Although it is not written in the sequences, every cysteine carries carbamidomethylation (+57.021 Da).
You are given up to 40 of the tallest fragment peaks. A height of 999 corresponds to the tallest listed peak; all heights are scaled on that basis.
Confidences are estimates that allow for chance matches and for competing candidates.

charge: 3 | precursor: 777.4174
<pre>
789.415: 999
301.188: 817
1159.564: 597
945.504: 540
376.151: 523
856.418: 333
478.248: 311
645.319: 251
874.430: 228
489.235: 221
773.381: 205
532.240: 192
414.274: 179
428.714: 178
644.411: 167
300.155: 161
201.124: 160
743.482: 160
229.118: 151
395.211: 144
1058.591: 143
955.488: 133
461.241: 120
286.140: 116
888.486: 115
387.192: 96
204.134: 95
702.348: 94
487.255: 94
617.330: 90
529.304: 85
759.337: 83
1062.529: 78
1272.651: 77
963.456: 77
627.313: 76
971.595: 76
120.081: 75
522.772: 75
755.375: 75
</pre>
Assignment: PTFADLGATVADLLGVPYDLPGK, probability 99%
Modifications: none
Theoretical neutral mass: 2329.2206 Da
Precursor error: +4.2 ppm
Matched intensity: 82%
Cleavages seen: 14 of 22
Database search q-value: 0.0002
Peak annotations:
789.415 y7
301.188 y3
1159.564 b12
945.504 y9
376.151 internal PYD
856.418 b9-H2O
645.319 b6
874.430 b9
489.235 internal PYDL
773.381 b8
532.240 b5
414.274 y4
300.155 internal ADL
201.124 internal TV
229.118 internal DL
395.211 y7^2
1058.591 y10
955.488 b10-H2O
286.140 internal DLG
888.486 y8
204.134 y2
702.348 b7
617.330 a6
529.304 y5
1272.651 b13
627.313 b6-H2O
120.081 immonium F
755.375 b8-H2O

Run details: Biological source: Moorella thermoacetica ATCC 39073. Sample conditions: strain: ATCC 39073. Enzyme: trypsin. Acquisition details: instrument Orbitrap Fusion Lumos, fragmentation HCD.